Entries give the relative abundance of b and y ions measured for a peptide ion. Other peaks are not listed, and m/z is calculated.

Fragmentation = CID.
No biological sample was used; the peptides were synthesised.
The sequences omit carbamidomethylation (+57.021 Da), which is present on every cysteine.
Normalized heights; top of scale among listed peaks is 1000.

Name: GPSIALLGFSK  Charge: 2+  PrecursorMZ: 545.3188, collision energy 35
155.081|10 [b2] / 234.145|90 [y2] / 242.114|90 [b3] / 355.198|110 [b4] / 368.224|10 [y7^2]
381.213|210 [y3] / 424.766|20 [y8^2] / 426.235|90 [b5] / 438.235|690 [y4] / 468.282|40 [y9^2]
516.808|420 [y10^2] / 539.319|30 [b6] / 551.319|230 [y5] / 652.403|280 [b7] / 664.403|550 [y6]
709.424|110 [b8] / 735.440|1000 [y7] / 848.524|180 [y8] / 856.493|90 [b9] / 935.556|210 [y9]
943.525|40 [b10]

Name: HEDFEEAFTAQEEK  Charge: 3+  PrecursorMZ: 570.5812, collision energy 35
191.572|10 [b3^2] / 267.109|20 [b2] / 276.155|170 [y2] / 302.650|30 [y5^2] / 329.627|80 [b5^2]
353.174|210 [y6^2] / 382.136|30 [b3] / 394.148|320 [b6^2] / 405.198|210 [y3] / 426.709|580 [y7^2]
429.667|550 [b7^2] / 462.227|160 [y8^2] / 503.201|570 [b8^2] / 526.748|70 [y9^2] / 529.204|180 [b4]
533.257|450 [y4] / 553.725|960 [b9^2] / 589.243|150 [b10^2] / 591.270|20 [y10^2] / 604.294|750 [y5]
653.273|100 [b11^2] / 658.247|290 [b5] / 664.804|20 [y11^2] / 705.341|1000 [y6] / 717.794|180 [b12^2]
722.317|30 [y12^2] / 782.315|650 [b13^2] / 786.839|20 [y13^2] / 787.289|860 [b6] / 852.410|480 [y7]
858.326|960 [b7] / 923.447|70 [y8] / 1005.395|190 [b8] / 1106.443|20 [b9] / 1177.480|10 [b10]

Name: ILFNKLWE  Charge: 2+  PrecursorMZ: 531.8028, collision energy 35
227.175|270 [b2] / 334.140|130 [y2] / 374.244|30 [b3] / 418.719|40 [y6^2] / 447.224|20 [y3]
458.276|120 [b7^2] / 475.261|40 [y7^2] / 488.287|30 [b4] / 575.319|20 [y4] / 616.382|30 [b5]
689.362|120 [y5] / 729.466|160 [b6] / 836.430|1000 [y6] / 915.545|240 [b7] / 949.514|40 [y7]

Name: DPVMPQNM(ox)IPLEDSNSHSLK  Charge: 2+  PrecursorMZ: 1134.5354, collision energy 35
443.196|30 [b4] / 571.320|10 [y5] / 772.395|90 [y7] / 800.885|20 [y14^2] / 864.915|10 [y15^2]
887.422|80 [y8] / 913.441|790 [y16^2] / 929.386|30 [b8] / 961.425|20 [b17^2] / 978.961|470 [y17^2]
1016.464|40 [y9] / 1028.495|80 [y18^2] / 1042.470|170 [b9] / 1061.483|40 [b19^2] / 1077.022|1000 [y19^2]
1226.601|600 [y11] / 1252.606|10 [b11] / 1339.685|80 [y12] / 1381.649|30 [b12] / 1486.721|30 [y13]
1496.676|40 [b13] / 1600.764|50 [y14] / 1825.875|220 [y16] / 1921.842|20 [b17] / 1956.915|10 [y17]

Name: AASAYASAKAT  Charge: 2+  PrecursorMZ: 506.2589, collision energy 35
191.103|290 [y2] / 230.114|50 [b3] / 301.151|100 [b4] / 319.198|180 [y3] / 356.187|20 [y7^2]
390.235|170 [y4] / 391.706|30 [y8^2] / 411.211|240 [b9^2] / 435.222|150 [y9^2] / 446.730|490 [b10^2]
464.214|330 [b5] / 470.740|10 [y10^2] / 477.267|430 [y5] / 535.251|240 [b6] / 548.304|610 [y6]
622.283|120 [b7] / 693.320|330 [b8] / 711.367|540 [y7] / 782.404|90 [y8] / 821.415|990 [b9]
869.436|240 [y9] / 892.452|1000 [b10]

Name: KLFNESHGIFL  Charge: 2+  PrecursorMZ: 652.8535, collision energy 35
242.186|10 [b2] / 279.170|230 [y2] / 389.255|20 [b3] / 428.719|50 [b7^2] / 449.276|70 [y4]
457.230|450 [b8^2] / 513.772|680 [b9^2] / 586.335|40 [y5] / 587.306|1000 [b10^2] / 632.340|50 [b5]
673.367|60 [y6] / 719.372|30 [b6] / 802.409|20 [y7] / 856.431|130 [b7] / 913.453|80 [b8]
916.452|50 [y8] / 1026.537|380 [b9] / 1063.521|90 [y9] / 1176.605|70 [y10]

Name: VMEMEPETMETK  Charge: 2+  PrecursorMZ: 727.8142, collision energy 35
231.116|50 [b2] / 248.160|20 [y2] / 360.159|140 [b3] / 369.671|20 [y6^2] / 377.203|30 [y3]
418.197|50 [y7^2] / 491.199|60 [b4] / 508.244|50 [y4] / 609.291|40 [y5] / 612.760|120 [y10^2]
620.242|360 [b5] / 678.280|100 [y11^2] / 738.334|20 [y6] / 835.387|1000 [y7] / 846.337|20 [b7]
947.385|30 [b8] / 964.429|270 [y8] / 1078.425|30 [b9] / 1095.470|260 [y9] / 1207.468|50 [b10]
1224.512|310 [y10] / 1308.516|30 [b11]

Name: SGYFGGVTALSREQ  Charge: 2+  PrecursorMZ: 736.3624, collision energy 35
276.119|40 [y2] / 308.124|100 [b3] / 432.220|270 [y3] / 455.193|70 [b4] / 509.270|30 [y10^2]
512.214|60 [b5] / 519.252|670 [y4] / 569.235|50 [b6] / 582.804|180 [y11^2] / 598.807|120 [b12^2]
632.336|480 [y5] / 663.328|700 [b13^2] / 664.336|120 [y12^2] / 668.304|390 [b7] / 692.846|40 [y13^2]
703.373|340 [y6] / 769.352|120 [b8] / 804.421|1000 [y7] / 840.389|210 [b9] / 903.489|120 [y8]
953.473|370 [b10] / 960.511|230 [y9] / 1017.532|470 [y10] / 1040.505|200 [b11] / 1164.601|130 [y11]
1196.606|300 [b12] / 1325.648|250 [b13] / 1327.664|10 [y12]

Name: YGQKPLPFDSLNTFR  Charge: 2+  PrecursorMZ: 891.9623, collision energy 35
349.151|80 [b3] / 477.246|30 [b4] / 537.278|10 [y4] / 548.775|10 [y9^2] / 687.382|130 [b6]
717.891|140 [y12^2] / 737.394|280 [y6] / 781.920|10 [y13^2] / 810.431|30 [y14^2] / 852.421|40 [y7]
931.504|20 [b8] / 999.489|20 [y8] / 1046.531|170 [b9] / 1096.542|450 [y9] / 1209.626|50 [y10]
1246.647|10 [b11] / 1306.679|1000 [y11] / 1434.774|20 [y12] / 1608.806|10 [b14]

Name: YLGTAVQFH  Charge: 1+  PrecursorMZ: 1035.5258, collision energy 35
303.145|38 [y2] / 431.204|346 [y3] / 506.261|58 [b5] / 530.272|346 [y4] / 601.309|231 [y5]
605.329|115 [b6] / 702.357|192 [y6] / 733.388|365 [b7] / 759.378|1000 [y7] / 872.462|77 [y8]
880.456|846 [b8]

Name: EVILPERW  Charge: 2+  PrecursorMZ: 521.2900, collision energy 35
205.097|20 [y1] / 229.118|60 [b2] / 294.150|20 [y4^2] / 342.202|80 [b3] / 350.692|40 [y5^2]
407.235|30 [y6^2] / 455.286|110 [b4] / 490.241|10 [y3] / 587.294|1000 [y4] / 700.378|160 [y5]
813.462|110 [y6] / 837.483|30 [b7]

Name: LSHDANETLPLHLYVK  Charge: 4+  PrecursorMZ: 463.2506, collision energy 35
290.513|30 [y7^3] / 319.648|30 [b6^2] / 328.208|20 [y8^3] / 330.197|30 [y5^2] / 361.890|130 [y9^3]
384.170|100 [b7^2] / 386.739|10 [y6^2] / 404.904|30 [y10^3] / 409.245|90 [y3] / 434.693|40 [b8^2]
435.266|1000 [y7^2] / 443.558|40 [b12^3] / 453.209|20 [b4] / 491.808|290 [y8^2] / 522.329|50 [y4]
524.246|40 [b5] / 542.332|300 [y9^2] / 550.626|20 [y14^3] / 568.630|60 [b15^3] / 579.637|120 [y15^3]
606.853|150 [y10^2] / 638.289|50 [b6] / 659.388|40 [y5] / 663.874|30 [y11^2] / 721.375|10 [b13^2]
767.332|30 [b7] / 802.907|20 [b14^2] / 852.441|10 [b15^2] / 868.380|20 [b8] / 869.524|80 [y7]

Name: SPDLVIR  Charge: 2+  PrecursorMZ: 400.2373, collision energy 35
175.119|580 [y1] / 185.092|480 [b2] / 250.681|190 [y4^2] / 288.203|450 [y2] / 300.119|490 [b3]
308.195|100 [y5^2] / 356.721|930 [y6^2] / 387.271|1000 [y3] / 413.203|250 [b4] / 500.355|580 [y4]
512.271|330 [b5] / 615.382|1000 [y5] / 625.356|160 [b6] / 712.435|40 [y6]